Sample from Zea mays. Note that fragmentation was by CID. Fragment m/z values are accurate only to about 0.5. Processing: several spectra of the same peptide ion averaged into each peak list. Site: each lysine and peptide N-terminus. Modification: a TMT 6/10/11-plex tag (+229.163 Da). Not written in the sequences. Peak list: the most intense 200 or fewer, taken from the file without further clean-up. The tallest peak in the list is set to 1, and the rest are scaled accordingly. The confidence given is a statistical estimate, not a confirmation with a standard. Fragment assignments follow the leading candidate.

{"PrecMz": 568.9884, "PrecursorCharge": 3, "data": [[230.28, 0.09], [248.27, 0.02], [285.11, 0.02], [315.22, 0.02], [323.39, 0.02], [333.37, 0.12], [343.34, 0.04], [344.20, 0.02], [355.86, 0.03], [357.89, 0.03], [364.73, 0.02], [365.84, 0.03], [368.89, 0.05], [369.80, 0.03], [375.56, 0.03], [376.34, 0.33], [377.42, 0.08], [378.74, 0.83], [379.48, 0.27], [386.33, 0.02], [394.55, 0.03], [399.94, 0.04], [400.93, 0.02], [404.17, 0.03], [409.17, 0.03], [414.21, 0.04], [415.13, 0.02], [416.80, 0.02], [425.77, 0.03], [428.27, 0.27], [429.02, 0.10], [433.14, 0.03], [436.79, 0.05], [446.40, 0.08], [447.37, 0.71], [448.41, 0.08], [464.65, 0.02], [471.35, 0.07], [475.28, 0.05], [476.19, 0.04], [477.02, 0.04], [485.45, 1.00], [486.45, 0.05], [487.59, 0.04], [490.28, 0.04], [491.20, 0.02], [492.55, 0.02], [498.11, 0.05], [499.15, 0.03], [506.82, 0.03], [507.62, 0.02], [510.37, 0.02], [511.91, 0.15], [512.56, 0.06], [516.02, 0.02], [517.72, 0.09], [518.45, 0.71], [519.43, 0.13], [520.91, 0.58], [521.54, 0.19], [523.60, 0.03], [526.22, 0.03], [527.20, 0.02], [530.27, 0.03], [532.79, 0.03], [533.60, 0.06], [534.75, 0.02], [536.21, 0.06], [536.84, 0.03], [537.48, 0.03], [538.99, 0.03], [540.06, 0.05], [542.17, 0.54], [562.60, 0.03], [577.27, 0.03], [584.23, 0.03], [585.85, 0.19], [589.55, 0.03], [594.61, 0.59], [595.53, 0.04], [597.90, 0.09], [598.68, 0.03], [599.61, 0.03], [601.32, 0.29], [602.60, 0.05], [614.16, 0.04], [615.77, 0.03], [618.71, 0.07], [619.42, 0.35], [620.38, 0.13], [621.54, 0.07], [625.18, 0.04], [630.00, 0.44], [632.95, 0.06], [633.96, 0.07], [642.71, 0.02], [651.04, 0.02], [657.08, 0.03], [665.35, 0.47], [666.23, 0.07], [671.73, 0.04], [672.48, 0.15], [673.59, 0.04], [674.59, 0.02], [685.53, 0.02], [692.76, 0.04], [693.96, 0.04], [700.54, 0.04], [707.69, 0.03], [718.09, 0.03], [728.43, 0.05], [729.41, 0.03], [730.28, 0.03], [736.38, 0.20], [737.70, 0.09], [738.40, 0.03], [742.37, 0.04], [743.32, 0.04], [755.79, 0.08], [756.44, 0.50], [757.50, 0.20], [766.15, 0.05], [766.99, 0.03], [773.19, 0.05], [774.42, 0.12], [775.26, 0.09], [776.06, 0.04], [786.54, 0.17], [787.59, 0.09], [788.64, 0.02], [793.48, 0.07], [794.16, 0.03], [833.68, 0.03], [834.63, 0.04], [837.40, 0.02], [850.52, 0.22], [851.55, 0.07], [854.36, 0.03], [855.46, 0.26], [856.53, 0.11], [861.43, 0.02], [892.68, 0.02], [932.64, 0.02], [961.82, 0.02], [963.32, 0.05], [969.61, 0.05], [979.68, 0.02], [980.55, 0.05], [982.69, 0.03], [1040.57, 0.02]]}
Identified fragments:
y1+ +K: 376.34
y2+ +A: 447.37
y3+ +A: 518.45
y4++ +M(ox): 333.37
y5+ +A: 736.38
y6+ +N: 850.52
b1+ +I: 343.34
b2+ +F: 490.28
b3+ +E: 619.42
b4+ +H: 756.44
b4++: 378.74
b5+ +V: 855.46
b5++: 428.27
b6+ +N: 969.61
b6++: 485.45
b7+ +A: 1040.57
b7++: 520.91
b8++ +M(ox): 594.61
b9++ +A: 630.00
b3-H2O+: 601.32
b7-H2O++: 511.91
y4+ or b10++: 665.35
y1+ M+1: 377.42
y2+ M+1: 448.41
y3+ M+1: 519.43
b3+ M+1: 620.38
b4+ M+1: 757.50
y6+ M+1: 851.55
b5+ M+1: 856.53
Candidate: IFEHVNAM(ox)AAK
Chance of being right: 99%
Also possible: none close
Modified residues: oxidation on M8
Share of listed intensity explained: 60%
Bond coverage: 10 of 10